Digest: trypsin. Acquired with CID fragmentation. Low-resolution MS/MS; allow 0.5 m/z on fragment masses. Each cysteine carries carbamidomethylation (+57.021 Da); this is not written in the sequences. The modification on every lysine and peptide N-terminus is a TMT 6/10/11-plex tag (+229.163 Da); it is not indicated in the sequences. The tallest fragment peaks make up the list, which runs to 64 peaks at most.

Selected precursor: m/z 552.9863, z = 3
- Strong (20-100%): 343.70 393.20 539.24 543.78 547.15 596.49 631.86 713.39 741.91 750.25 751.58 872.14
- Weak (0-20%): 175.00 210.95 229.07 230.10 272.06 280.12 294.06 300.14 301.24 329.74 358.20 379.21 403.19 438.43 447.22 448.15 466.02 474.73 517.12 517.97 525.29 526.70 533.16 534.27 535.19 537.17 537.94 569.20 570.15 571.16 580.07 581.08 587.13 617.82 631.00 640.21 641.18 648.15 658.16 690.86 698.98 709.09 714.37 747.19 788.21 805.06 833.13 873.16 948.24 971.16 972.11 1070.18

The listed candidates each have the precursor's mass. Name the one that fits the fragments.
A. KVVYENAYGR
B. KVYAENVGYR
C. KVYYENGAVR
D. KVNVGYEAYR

Option A: KVVYENAYGR. The matched b and y ions number 18 for A, 9 for B, 8 for C and 9 for D.

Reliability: 0.99
Matched peaks:
mz,ion
175.00,y1
466.02,y4
580.07,y5
709.09,y6
872.14,y7
971.16,y8
294.06,b1(2+)
343.70,b2(2+)
393.20,b3(2+)
474.73,b4(2+)
539.24,b5(2+)
596.49,b6(2+)
631.86,b7(2+)
713.39,b8(2+)
741.91,b9(2+)
547.15,precursor-18(3+)
581.08,y5 13C
873.16,y7 13C
972.11,y8 13C